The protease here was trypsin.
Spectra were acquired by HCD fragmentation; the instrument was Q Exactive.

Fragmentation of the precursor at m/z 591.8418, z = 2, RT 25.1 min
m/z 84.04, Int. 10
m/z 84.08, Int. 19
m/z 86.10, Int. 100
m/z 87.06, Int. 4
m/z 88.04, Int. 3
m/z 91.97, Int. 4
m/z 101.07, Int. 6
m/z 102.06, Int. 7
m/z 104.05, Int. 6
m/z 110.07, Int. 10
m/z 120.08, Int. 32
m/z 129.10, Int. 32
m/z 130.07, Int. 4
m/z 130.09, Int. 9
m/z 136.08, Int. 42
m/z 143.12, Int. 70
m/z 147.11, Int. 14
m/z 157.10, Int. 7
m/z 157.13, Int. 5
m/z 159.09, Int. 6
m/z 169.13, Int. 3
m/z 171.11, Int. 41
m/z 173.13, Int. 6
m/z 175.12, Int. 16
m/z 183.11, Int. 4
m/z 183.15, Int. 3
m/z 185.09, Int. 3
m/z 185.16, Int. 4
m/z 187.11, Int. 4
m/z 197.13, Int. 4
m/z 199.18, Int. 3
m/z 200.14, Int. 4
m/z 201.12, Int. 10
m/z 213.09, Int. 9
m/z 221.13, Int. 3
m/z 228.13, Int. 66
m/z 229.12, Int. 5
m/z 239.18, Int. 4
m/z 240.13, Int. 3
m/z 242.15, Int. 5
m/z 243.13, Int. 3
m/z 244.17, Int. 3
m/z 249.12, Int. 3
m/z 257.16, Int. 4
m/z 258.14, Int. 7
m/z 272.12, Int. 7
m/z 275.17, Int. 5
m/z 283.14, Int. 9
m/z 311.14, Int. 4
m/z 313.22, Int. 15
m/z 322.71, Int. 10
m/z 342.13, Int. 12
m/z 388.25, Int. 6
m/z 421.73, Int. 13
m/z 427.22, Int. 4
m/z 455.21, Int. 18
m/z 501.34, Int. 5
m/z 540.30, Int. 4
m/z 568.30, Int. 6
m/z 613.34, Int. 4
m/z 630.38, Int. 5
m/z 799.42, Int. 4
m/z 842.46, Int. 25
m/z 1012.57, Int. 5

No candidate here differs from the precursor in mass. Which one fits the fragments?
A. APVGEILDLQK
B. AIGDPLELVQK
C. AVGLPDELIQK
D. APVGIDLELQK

The answer is C, AVGLPDELIQK.

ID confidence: 0.99
Explained peaks: {"86.10": "imm(L/I)", "143.12": "a2", "228.13": "b3", "171.11": "b2", "129.10": "y1-H2O", "842.46": "y7", "84.08": "imm(K-NH3)", "455.21": "internal LPDE", "147.11": "y1", "421.73": "y7(2+)", "342.13": "internal PDE", "84.04": "imm(E-H2O)", "130.09": "y1-NH3", "213.09": "internal PD", "258.14": "y2-NH3", "157.10": "internal VG", "102.06": "imm(E)", "101.07": "imm(Q)", "388.25": "y3", "568.30": "internal PDELI", "242.15": "internal IQ", "275.17": "y2", "630.38": "y5", "501.34": "y4", "1012.57": "y9", "257.16": "y2-H2O", "200.14": "a3", "88.04": "imm(D)", "185.09": "internal PD-CO", "243.13": "internal EL"}